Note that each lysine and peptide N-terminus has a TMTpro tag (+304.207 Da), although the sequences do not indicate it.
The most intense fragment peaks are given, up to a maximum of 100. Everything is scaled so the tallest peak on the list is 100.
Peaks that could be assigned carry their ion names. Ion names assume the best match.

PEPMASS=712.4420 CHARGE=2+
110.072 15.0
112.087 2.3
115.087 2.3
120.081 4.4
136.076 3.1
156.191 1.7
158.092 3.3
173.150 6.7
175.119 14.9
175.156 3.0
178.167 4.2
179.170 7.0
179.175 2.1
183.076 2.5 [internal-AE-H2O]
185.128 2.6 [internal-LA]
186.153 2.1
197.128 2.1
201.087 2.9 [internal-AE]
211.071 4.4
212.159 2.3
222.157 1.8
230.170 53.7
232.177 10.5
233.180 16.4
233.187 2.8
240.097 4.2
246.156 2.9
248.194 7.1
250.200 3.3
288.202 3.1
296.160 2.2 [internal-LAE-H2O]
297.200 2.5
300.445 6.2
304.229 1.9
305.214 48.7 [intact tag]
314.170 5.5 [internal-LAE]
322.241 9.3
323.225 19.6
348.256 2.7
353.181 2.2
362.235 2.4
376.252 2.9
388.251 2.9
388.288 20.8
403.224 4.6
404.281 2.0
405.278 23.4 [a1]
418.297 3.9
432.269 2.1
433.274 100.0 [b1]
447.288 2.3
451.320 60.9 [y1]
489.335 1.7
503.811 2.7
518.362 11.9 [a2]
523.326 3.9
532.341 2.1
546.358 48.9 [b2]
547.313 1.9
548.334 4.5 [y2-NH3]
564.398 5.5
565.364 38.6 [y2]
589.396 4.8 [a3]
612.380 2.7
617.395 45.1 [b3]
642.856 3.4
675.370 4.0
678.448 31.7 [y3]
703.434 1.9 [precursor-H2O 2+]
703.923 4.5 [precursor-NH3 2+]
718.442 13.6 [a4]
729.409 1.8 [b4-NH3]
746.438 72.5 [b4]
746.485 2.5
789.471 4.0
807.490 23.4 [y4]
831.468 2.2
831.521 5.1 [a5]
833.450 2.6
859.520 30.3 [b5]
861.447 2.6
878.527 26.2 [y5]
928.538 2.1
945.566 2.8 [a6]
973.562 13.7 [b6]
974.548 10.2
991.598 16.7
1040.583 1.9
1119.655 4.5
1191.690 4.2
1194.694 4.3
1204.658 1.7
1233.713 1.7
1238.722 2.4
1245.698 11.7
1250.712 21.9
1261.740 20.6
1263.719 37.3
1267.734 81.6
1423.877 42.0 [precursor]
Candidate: QLAELNK, secure
Modifications: only the fixed ones
Formula: C51[13C]14H112N12[15N]4O18
Monoisotopic mass: 1422.8692 Da
Matched intensity: 55%
Bonds covered: 6 of 6
Taxon: Homo sapiens
Order not fixed by the main ion series: none

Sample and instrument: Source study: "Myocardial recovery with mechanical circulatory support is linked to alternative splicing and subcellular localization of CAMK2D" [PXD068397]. The specimen is from Homo sapiens. Proteolysis: trypsin. The data come from Q Exactive HF-X. Fragments with a clear isotope pattern were recalculated as singly charged ions.